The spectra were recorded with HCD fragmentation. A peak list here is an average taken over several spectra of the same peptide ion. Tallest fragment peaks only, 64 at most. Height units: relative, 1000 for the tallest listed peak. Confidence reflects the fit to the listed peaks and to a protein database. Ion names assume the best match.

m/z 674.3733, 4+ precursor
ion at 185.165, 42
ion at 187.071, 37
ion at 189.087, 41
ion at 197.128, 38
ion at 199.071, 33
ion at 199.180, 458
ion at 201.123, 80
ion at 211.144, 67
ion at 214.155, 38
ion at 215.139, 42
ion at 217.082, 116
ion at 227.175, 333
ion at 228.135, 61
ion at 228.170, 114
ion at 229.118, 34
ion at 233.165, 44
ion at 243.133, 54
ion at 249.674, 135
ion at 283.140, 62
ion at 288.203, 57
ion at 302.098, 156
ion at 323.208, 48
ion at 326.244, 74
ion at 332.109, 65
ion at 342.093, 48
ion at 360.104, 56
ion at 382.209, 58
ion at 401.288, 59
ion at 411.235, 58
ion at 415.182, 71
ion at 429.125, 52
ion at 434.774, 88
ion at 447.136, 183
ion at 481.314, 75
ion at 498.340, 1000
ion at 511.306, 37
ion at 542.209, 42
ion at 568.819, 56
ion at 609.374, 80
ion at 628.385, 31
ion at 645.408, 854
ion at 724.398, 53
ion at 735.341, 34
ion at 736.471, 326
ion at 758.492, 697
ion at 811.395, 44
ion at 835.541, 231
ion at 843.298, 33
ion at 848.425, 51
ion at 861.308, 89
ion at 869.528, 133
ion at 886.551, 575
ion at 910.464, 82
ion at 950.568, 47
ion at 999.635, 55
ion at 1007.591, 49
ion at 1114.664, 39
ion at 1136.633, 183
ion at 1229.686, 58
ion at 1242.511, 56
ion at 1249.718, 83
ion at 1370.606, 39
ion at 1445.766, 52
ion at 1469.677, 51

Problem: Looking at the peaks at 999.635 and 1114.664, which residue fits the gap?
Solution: The gap amounts to 115.029; the matching residue is aspartate (D) at residue mass 115.027.

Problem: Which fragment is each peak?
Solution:
288.203 → y2
401.288 → y3
498.340 → y4
249.674 → y4++
645.408 → y5
323.208 → y5++
758.492 → y6
886.551 → y7
999.635 → y8
1114.664 → y9
1229.686 → y10
1445.766 → y12
227.175 → b2
326.244 → b3
736.471 → b7
835.541 → b8
950.568 → b9
1007.591 → b10
1136.633 → b11
568.819 → b11++
1249.718 → b12
848.425 → b16++
481.314 → y4-NH3
628.385 → y5-NH3
869.528 → y7-NH3
724.398 → b14-H2O++
199.180 → a2
187.071 → internal GE
189.087 → internal SE-CO
199.071 → internal SE-H2O
201.123 → internal LS
211.144 → internal PL
215.139 → internal EL-CO
217.082 → internal SE
228.170 → internal VK
229.118 → internal DI
243.133 → internal EL
283.140 → internal PNA
302.098 → internal N(deam)GE
332.109 → internal SED
342.093 → internal EDD-H2O
360.104 → internal EDD
382.209 → internal PNAV
411.235 → internal KPNA
415.182 → internal N(deam)GEL
447.136 → internal SEDD

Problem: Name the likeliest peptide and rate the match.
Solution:
#1 LIVKPNAVN(deam)GELSEDDIQLFPLLR (confidence 0.99)